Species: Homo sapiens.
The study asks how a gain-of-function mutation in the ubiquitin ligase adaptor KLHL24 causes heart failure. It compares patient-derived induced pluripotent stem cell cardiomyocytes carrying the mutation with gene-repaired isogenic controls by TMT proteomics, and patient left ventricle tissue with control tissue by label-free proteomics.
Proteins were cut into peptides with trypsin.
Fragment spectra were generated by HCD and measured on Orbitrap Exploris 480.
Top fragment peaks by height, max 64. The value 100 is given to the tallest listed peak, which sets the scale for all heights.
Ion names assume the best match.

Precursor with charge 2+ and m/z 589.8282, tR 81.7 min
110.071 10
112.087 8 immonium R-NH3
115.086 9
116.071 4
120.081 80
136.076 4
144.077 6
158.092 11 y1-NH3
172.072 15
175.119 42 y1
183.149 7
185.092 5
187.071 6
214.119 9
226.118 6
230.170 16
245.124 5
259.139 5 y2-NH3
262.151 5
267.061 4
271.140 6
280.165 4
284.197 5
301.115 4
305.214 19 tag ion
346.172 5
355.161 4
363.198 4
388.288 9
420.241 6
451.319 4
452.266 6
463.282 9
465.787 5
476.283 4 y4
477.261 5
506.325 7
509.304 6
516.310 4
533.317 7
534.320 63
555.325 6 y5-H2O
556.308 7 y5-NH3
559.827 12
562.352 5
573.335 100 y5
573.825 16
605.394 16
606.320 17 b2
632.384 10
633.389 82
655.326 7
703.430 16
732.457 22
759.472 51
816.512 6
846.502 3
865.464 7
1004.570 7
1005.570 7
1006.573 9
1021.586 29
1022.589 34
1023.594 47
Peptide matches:
  (+304.21)-WDPSLTR, 80%